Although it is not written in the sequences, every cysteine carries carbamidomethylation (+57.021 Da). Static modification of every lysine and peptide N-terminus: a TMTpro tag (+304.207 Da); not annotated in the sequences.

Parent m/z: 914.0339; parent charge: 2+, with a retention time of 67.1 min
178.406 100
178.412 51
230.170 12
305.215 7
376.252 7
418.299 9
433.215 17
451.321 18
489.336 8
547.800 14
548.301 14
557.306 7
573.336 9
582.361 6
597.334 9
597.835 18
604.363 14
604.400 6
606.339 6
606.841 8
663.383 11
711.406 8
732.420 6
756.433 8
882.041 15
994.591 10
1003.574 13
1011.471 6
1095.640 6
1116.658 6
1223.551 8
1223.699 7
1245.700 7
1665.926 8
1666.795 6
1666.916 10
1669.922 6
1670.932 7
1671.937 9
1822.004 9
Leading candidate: ALDQTGLLEMK
Confidence in the match: confident, 99%
Modifications: only the fixed ones | Formula: C68[13C]14H141N15[15N]4O24S | Error: +3.5 ppm | Share of listed intensity explained: 24% | Bond coverage: 9 of 10 | Specificity: one end was not made by the enzyme | Order not shown by the fragments: G6-L7
Peak annotations:
178.406 100 none
178.412 51 none
230.170 12 none
305.215 7 intact tag
376.252 7 b1
418.299 9 none
433.215 17 none
451.321 18 y1
489.336 8 b2
547.800 14 none
548.301 14 none
557.306 7 none
573.336 9 none
582.361 6 y2
597.334 9 none
597.835 18 none
604.363 14 b3
604.400 6 none
606.339 6 none
606.841 8 none
663.383 11 none
711.406 8 y3
732.420 6 b4
756.433 8 none
882.041 15 none
994.591 10 y6
1003.574 13 b7
1011.471 6 none
1095.640 6 y7
1116.658 6 b8
1223.551 8 none
1223.699 7 y8
1245.700 7 b9
1665.926 8 none
1666.795 6 none
1666.916 10 none
1669.922 6 none
1670.932 7 none
1671.937 9 none
1822.004 9 none

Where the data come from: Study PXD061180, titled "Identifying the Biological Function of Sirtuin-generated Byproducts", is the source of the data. The sample comes from Homo sapiens. Experimental condition: strain: HCT116; material: cell lysate; extract: soluble fraction after 48-58 °C heat gradient; multiplexed treatments: water control, O-acetyl-ADP-ribose, ADP-ribose, nicotinamide, NAD, AMP (1 mM each). Digestion was done with trypsin. Setup: Orbitrap Fusion Lumos, HCD.